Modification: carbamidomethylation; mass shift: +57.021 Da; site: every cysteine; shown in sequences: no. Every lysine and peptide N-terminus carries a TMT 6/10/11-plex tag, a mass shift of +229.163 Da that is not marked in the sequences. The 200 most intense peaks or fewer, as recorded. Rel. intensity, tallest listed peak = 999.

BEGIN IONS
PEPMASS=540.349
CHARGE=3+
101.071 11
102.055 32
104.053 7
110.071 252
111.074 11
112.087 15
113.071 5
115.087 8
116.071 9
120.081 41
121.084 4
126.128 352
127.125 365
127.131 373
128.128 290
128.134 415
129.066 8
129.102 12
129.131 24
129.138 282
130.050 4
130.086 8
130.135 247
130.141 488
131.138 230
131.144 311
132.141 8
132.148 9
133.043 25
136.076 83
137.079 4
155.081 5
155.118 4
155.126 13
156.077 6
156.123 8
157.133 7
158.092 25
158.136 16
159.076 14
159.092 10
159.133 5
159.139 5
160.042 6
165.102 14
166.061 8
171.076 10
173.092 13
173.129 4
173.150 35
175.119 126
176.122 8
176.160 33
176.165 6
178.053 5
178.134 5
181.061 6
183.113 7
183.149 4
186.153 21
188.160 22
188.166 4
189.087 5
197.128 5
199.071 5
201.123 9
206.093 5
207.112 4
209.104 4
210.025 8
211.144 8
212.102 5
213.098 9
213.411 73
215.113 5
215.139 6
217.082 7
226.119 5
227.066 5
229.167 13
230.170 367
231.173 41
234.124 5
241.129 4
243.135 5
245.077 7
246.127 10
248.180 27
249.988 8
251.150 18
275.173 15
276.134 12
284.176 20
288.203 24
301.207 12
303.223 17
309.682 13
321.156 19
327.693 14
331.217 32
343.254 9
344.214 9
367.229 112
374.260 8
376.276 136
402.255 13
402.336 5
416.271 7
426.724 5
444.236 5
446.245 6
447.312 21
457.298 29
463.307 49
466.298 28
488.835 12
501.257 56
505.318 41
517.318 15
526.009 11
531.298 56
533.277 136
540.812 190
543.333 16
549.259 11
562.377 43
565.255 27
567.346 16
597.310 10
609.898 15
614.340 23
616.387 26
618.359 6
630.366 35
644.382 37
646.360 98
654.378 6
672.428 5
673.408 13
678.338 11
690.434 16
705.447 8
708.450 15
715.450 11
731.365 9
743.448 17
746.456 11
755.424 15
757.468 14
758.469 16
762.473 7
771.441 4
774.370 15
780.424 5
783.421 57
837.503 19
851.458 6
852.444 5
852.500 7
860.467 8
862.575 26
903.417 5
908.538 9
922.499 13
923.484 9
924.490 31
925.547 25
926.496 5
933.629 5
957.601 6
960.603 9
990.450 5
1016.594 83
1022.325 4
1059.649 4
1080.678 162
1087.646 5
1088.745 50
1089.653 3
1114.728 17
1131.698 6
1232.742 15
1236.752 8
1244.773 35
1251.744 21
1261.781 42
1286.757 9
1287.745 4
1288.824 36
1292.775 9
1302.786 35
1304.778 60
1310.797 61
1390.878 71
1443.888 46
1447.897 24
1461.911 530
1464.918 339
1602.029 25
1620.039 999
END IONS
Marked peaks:
* 376.276 = y1
* 505.318 = y2
* 862.575 = y3
* 1088.745 = y5
* 1288.824 = y7
* 331.217 = b1
* 402.255 = b2
* 531.298 = b3
* 644.382 = b4
* 757.468 = b5
* 1114.728 = b6
* 303.223 = a1
* 374.260 = a2
* 616.387 = a4
* 102.055 = imm(E)
* 230.170 = intact tag
* 126.128 = tag reporter
* 127.125 = tag reporter
* 127.131 = tag reporter
* 128.128 = tag reporter
* 128.134 = tag reporter
* 129.131 = tag reporter
* 129.138 = tag reporter
* 130.135 = tag reporter
* 130.141 = tag reporter
* 131.138 = tag reporter
* 131.144 = tag reporter
* 132.141 = tag reporter iso1
* 132.148 = tag reporter iso1
* 231.173 = intact tag iso1
Top candidate: TAELLKEK
Confidence: 0.90
Mods: only the fixed ones; Matched intensity: 45%; Bond coverage: 7 of 7; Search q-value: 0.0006; Protein: Ankyrin repeat domain-containing protein 35 (ANKRD35, Q8N283); Taxon: Homo sapiens; Neutral mass: 1618.025 Da; Stretches of unproven order: none

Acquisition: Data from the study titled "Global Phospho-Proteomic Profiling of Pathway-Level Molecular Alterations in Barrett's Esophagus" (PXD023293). This sample is of Homo sapiens origin. The sample: material: esophageal biopsy; multiplexed: Barrett's esophagus, paired adjacent normal and non-Barrett's control biopsies. Protease used: trypsin. Instrument for these spectra: Q Exactive HF-X. Note that fragments of known charge are reported as if singly charged.